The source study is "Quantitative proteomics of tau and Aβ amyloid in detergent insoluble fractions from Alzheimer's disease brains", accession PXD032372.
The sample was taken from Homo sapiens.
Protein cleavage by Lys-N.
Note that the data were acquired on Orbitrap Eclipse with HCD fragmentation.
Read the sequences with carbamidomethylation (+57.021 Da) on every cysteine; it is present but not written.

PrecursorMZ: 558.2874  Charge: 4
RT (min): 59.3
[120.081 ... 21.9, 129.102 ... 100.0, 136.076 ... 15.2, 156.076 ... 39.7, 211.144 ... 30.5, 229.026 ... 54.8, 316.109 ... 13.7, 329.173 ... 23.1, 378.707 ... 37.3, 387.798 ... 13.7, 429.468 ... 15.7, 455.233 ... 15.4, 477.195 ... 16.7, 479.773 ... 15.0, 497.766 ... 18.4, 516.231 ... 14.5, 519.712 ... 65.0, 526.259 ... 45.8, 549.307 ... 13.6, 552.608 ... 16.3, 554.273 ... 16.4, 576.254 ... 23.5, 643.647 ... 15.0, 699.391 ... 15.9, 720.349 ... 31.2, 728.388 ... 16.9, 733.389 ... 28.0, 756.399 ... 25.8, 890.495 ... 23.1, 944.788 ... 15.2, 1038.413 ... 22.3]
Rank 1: KELFTHPLILPCQHSICH 0.90
Precursor mass error: +0.8 ppm
Matched intensity: 38%
Protein's organism: Homo sapiens
Measured neutral mass: 2229.120 Da
Peak labels:
  120.081 immonium F
  156.076 y1
  316.109 y2
  378.707 b6²⁺
  516.231 y4
  519.712 y8²⁺
  526.259 y17⁴⁺
  576.254 y9²⁺
  756.399 b6
  1038.413 y8